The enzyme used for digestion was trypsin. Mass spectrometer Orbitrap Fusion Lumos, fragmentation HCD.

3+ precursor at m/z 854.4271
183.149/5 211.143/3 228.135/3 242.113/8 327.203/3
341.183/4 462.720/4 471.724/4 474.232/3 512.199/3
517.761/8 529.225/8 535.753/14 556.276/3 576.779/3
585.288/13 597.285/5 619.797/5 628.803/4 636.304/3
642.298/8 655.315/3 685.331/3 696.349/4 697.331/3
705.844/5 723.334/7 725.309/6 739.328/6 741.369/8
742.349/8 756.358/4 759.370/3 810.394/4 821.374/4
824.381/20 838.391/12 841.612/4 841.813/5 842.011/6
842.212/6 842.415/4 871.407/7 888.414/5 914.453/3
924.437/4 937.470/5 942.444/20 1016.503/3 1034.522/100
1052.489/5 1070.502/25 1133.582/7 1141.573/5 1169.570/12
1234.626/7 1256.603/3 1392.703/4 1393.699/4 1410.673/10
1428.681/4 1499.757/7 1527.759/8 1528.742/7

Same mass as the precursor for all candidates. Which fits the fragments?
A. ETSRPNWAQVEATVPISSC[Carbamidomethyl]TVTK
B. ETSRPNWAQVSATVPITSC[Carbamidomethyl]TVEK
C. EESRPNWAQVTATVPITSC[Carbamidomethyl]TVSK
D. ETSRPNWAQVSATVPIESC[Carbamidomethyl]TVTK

ETSRPNWAQVSATVPITSC[Carbamidomethyl]TVEK, option B. Matches among the b and y ions: 10 for A, 22 for B, 1 for C and 20 for D.

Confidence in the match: high
Fragment matches: {"internal PI-CO": 183.149, "internal PI": 211.143, "internal QV": 228.135, "b_8-H2O(2+)": 462.720, "b_8(2+)": 471.724, "b_4": 474.232, "y_9(2+)": 517.761, "b_9(2+)": 535.753, "b_10-NH3(2+)": 576.779, "b_10(2+)": 585.288, "b_11-H2O(2+)": 619.797, "b_11(2+)": 628.803, "y_5": 636.304, "b_12-H2O(2+)": 655.315, "b_6": 685.331, "internal PNWAQV": 696.349, "b_13-H2O(2+)": 705.844, "y_6": 723.334, "y_7": 824.381, "b_7": 871.407, "a_8": 914.453, "b_8-H2O": 924.437, "y_8": 937.470, "b_8": 942.444, "y_9-H2O": 1016.503, "y_9": 1034.522, "b_9-H2O": 1052.489, "b_9": 1070.502, "y_10": 1133.582, "a_10": 1141.573, "b_10": 1169.570, "y_11": 1234.626, "b_11": 1256.603, "y_13": 1392.703, "y_13 iso1": 1393.699, "b_13-H2O": 1410.673, "b_13": 1428.681, "a_14": 1499.757, "b_14": 1527.759}